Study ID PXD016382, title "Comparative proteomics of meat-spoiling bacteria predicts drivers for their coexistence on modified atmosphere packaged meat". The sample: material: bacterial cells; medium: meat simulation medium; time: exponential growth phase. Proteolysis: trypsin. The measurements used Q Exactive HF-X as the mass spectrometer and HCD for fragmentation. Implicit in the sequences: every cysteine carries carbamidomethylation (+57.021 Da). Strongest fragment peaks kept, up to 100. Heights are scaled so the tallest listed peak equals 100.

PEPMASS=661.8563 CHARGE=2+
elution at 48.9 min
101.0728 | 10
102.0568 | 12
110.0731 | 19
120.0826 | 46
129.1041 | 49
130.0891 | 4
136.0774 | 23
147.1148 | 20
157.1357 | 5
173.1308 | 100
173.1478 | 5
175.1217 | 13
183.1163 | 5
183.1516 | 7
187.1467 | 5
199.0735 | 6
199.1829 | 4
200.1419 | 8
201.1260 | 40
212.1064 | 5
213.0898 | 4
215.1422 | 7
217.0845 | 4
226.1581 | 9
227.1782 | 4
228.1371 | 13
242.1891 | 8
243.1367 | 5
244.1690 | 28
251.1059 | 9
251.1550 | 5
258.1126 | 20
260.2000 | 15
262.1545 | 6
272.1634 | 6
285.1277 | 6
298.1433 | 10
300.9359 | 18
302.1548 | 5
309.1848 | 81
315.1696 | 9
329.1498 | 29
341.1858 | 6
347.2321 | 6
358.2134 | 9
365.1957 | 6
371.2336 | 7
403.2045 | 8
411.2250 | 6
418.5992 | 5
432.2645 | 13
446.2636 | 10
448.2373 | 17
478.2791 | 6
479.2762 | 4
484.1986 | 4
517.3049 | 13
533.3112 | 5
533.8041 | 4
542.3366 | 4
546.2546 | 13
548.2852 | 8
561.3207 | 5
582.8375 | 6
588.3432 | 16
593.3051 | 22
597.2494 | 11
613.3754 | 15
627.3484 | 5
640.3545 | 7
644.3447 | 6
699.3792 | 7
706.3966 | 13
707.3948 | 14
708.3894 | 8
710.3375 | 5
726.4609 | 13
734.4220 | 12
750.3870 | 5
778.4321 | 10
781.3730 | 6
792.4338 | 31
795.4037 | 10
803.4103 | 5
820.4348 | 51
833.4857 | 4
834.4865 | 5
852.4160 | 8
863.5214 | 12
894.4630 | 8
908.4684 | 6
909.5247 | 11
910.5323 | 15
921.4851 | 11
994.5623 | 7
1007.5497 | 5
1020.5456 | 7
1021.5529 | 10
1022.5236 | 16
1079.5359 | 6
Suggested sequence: [+43.0058]-DVAMHIAAINPK (confidence 75%)
Measured neutral mass: 1321.698 Da
Labelled peaks: 147.1148 [y1]; 244.1690 [y2]; 358.2134 [y3]; 542.3366 [y5]; 613.3754 [y6]; 726.4609 [y7]; 863.5214 [y8]; 432.2645 [y8++]; 994.5623 [y9]; 582.8375 [y11++]; 258.1126 [b2]; 329.1498 [b3]; 597.2494 [b5]; 710.3375 [b6]; 781.3730 [b7]; 852.4160 [b8]; 1079.5359 [b10]; 129.1041 [y1-H2O]; 130.0891 [y1-NH3]; 226.1581 [y2-H2O]; 341.1858 [y3-NH3]; 110.0731 [imm(H)]